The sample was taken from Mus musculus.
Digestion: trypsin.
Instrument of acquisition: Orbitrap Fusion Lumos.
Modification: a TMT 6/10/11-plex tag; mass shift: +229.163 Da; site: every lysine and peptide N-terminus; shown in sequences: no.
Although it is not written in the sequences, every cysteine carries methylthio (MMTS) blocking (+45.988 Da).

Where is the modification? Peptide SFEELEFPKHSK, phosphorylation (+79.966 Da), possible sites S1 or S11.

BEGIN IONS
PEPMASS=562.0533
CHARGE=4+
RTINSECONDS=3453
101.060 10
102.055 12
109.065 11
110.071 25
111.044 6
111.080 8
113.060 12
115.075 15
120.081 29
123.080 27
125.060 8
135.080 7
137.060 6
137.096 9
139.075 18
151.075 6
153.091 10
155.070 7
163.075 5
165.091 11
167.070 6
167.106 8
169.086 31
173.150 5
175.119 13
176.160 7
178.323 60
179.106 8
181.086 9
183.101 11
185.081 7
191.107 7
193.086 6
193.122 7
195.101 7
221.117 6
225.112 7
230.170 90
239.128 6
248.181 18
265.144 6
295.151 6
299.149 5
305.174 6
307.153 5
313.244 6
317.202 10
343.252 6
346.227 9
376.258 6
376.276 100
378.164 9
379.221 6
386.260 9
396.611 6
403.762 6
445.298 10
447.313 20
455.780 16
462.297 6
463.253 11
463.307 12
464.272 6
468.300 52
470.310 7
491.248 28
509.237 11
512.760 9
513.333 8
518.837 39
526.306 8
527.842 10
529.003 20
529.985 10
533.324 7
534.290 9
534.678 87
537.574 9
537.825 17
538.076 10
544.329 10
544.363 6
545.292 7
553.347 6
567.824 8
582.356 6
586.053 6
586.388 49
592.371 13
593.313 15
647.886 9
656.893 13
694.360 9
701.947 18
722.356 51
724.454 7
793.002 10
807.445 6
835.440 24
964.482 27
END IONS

With the modification at S11, the peptide reads SFEELEFPKHS(ph)K. When tested against b4 at 722.356, b5 at 835.440 and b6 at 964.482, the placement at S11 holds and the placement at S1 does not.

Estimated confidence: 99%
Fragment matches: 376.276 is y1, 567.824 is y5++, 317.202 is b1, 464.272 is b2, 593.313 is b3, 722.356 is b4, 835.440 is b5, 964.482 is b6, 445.298 is y2-H3PO4, 582.356 is y3-H3PO4, 470.310 is y4-H3PO4++, 518.837 is y5-H3PO4++, 592.371 is y6-H3PO4++, 656.893 is y7-H3PO4++, 694.360 is a4, 807.445 is a5, 102.055 is immonium E, 110.071 is immonium H, 120.081 is immonium F, 230.170 is tag ion